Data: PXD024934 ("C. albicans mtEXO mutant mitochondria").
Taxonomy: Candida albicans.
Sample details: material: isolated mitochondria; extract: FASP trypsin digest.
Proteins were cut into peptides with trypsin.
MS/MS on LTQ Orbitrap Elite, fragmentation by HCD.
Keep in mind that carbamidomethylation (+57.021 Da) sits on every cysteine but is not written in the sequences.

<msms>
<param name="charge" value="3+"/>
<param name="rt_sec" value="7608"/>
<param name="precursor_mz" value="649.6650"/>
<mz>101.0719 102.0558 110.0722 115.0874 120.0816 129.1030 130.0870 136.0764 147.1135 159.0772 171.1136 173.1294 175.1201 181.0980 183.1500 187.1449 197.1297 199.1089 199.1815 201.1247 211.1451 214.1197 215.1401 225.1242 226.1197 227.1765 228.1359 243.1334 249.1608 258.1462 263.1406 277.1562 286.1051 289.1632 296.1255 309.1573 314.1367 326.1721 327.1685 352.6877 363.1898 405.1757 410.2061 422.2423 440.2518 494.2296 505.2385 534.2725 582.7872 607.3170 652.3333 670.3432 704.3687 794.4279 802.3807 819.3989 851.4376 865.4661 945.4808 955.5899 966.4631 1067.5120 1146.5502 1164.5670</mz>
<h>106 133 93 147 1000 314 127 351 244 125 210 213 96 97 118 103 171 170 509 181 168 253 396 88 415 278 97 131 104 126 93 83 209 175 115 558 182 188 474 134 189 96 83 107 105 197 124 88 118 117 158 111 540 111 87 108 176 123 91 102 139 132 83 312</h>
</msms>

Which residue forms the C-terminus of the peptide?
Lysine, written K.

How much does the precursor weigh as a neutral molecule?
Neutral mass = 3 × (m/z − 1.00728) = 1945.973 Da.

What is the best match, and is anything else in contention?
ELTPQTLPTDFPLMSEK (0.99)

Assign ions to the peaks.
101.0719 = immonium Q | 102.0558 = a_1 | 120.0816 = immonium F | 129.1030 = y_1-H2O | 130.0870 = y_1-NH3 | 147.1135 = y_1 | 215.1401 = a_2 | 225.1242 = b_2-H2O | 243.1334 = b_2 | 258.1462 = y_2-H2O | 296.1255 = int PTD-H2O | 309.1573 = int TPQ-H2O | 314.1367 = int PTD | 326.1721 = b_3-H2O | 327.1685 = int TPQ | 352.6877 = y_6 2+ | 363.1898 = y_3 | 440.2518 = int LTPQ | 494.2296 = y_4 | 582.7872 = y_10 2+ | 607.3170 = y_5 | 652.3333 = b_6-H2O | 670.3432 = b_6 | 704.3687 = y_6 | 851.4376 = y_7 | 966.4631 = y_8 | 1067.5120 = y_9 | 1146.5502 = y_10-H2O | 1164.5670 = y_10